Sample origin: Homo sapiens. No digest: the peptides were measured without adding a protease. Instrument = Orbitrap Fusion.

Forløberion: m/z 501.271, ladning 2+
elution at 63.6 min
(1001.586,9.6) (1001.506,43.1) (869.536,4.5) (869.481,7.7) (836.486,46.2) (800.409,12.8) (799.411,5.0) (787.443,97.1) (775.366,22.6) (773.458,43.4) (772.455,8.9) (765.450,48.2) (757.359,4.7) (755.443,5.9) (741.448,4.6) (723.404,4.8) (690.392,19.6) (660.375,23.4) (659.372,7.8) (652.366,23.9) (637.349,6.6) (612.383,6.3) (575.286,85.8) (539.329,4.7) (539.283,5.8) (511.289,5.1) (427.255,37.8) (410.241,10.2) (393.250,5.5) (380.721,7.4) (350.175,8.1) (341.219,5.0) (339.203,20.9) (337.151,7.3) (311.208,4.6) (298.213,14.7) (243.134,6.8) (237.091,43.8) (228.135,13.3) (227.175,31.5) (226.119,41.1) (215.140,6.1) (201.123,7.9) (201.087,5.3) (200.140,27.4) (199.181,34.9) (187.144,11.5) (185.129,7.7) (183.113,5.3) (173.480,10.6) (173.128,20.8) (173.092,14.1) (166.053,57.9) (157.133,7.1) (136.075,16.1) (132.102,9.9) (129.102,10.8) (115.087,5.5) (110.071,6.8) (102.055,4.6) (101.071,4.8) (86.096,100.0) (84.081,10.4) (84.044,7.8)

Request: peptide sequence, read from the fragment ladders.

At charge 2+, a precursor m/z of 501.271 gives a neutral mass of 1000.527 Da.

y ions read from the C-terminal end; the starting point is water plus a proton (19.018):
y1 166.053: +147.035 = M(+15.99)
y2 237.091: +71.038 = A
y3 350.175: +113.084 = L/I
y5 575.286: +225.111 = a gap, perhaps P + Q
y7 775.366: +200.080 = a gap, perhaps A + E, or C + P
MH+ - last y ion: 226.17 = perhaps L/I + L/I

b series, N-terminal end first, starting from the mass of a proton (1.007):
b2 227.175: +226.168 = perhaps L/I + L/I
b3 298.213: +71.038 = A
b4 427.255: +129.042 = E
b6 652.366: +225.111 = a gap, perhaps P + Q
b7 765.450: +113.084 = L/I
b8 836.486: +71.036 = A
Final b -> MH+ less water: 147.04 = M(+15.99)

That gives [226.168]AE[225.111]LAM(ox); these steps do not settle the rest. L is written for L/I.

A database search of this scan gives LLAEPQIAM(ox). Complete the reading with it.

The gap of 226.168 is LL, calculated 226.168.
The gap of 225.111 is PQ, calculated 225.111.
Peptide mass: 1000.526 Da (calculated).

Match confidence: 0.99
Ion assignments:
84.04 → E-H2O immonium
86.10 → L/I immonium
101.07 → Q immonium
102.06 → E immonium
157.13 → int(LA-CO)
166.05 → y1+
173.09 → y2-CH4SO+
185.13 → int(LA)
199.18 → a2+
201.09 → int(AE)
226.12 → int(PQ)
227.18 → b2+
237.09 → y2+
298.21 → b3+
339.20 → int(PQI)
350.18 → y3+
410.24 → int(PQIA)
427.26 → b4+
511.29 → y5-CH4SO+
575.29 → y5+
652.37 → b6+
757.36 → y7-H2O+
765.45 → b7+
775.37 → y7+
836.49 → b8+